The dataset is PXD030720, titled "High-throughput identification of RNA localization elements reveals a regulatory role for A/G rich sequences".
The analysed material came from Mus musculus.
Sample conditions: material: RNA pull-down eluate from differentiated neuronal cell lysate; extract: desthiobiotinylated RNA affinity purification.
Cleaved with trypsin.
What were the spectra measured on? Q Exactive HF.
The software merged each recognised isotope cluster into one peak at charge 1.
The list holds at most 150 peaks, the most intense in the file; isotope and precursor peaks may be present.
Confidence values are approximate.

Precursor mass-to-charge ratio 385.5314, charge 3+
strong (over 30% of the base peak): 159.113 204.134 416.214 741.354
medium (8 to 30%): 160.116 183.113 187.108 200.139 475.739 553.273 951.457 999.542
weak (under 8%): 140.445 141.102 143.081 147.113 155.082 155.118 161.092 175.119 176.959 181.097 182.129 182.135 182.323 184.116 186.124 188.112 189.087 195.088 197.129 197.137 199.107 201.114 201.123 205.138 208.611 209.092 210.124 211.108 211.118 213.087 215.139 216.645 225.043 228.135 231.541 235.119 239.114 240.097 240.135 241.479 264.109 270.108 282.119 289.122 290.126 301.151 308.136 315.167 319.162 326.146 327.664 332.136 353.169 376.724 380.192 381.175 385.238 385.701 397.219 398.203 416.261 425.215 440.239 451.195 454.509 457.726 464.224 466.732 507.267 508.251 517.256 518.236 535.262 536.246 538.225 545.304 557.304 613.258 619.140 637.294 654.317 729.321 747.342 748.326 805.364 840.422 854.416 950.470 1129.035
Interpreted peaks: y1 +K (147.113); y2 +G (204.134); y3 +D (319.162); y4 +P (416.214); y4^2 (208.611); y5 +H (553.273); y6 +T (654.317); y6^2 (327.664); y7 +S (741.354); y8 +V (840.422); b2 +SV (187.108); b3 +Q (315.167); b9 (951.457); y2-H2O (186.124); y3-H2O (301.151); y4-H2O (398.203); y5-H2O (535.262); y5-NH3 (536.246); y6-NH3 (637.294); y9-H2O (950.470); y9-H2O^2 (475.739); a2 (159.113); internal ST-CO (161.092); internal ST (189.087); internal VQ-CO (200.139); internal TH-CO (211.118); internal PD (213.087); internal VQ (228.135); internal HP (235.119); internal TH (239.114); internal PDG (270.108); internal STH-H2O (308.136); internal STH (326.146); internal VSTH (425.215); internal THPD (451.195); a2 13C (160.116); b2 13C (188.112); y2 13C (205.138)
Leading candidate: SVQVSTHPDGK
Assignment confidence: very strong, 99%
Other contenders: none
Mods: none | Formula: C48H79N15O18 | Monoisotopic mass: 1153.5728 Da | Precursor mass error: -0.3 ppm | Cleavages seen: 9 of 10